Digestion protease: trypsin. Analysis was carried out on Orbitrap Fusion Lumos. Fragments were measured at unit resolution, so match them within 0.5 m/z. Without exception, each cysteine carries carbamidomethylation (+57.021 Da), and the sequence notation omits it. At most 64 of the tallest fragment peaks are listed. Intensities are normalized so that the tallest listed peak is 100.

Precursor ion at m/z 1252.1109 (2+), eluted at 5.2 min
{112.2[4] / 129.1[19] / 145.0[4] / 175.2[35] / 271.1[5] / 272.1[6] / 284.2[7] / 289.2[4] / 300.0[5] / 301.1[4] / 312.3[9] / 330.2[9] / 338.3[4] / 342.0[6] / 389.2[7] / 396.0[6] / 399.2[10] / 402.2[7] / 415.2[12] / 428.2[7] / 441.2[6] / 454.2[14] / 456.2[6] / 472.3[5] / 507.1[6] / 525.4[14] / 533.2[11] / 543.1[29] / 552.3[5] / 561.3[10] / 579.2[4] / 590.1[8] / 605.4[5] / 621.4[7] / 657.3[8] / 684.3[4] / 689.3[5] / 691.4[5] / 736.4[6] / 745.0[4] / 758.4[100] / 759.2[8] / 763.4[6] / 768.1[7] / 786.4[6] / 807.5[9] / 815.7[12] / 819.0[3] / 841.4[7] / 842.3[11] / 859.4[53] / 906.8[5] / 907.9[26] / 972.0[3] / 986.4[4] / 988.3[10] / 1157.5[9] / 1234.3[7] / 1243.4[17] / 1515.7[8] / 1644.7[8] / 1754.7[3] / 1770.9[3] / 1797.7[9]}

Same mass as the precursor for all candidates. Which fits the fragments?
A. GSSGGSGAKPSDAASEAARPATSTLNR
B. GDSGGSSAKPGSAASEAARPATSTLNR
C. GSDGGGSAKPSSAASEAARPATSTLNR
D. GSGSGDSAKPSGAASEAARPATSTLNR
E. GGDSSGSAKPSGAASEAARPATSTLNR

Answer: A

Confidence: 0.99
What each peak is: 145.0 [b2]; 175.2 [y1]; 402.2 [y3]; 415.2 [b6-H2O]; 472.3 [b7-H2O]; 533.2 [a8]; 543.1 [b8-H2O]; 561.3 [b8]; 590.1 [y5]; 689.3 [b9]; 691.4 [y6]; 758.4 [y15++]; 768.1 [b10-H2O]; 786.4 [b10]; 815.7 [y16++]; 841.4 [y8-H2O]; 842.3 [y8-NH3]; 859.4 [y8]; 907.9 [y18++]; 972.0 [y19++]; 988.3 [b12]; 1157.5 [y11]; 1243.4 [precursor-H2O++]; 1515.7 [y15]; 1644.7 [b19]; 1797.7 [y18-NH3]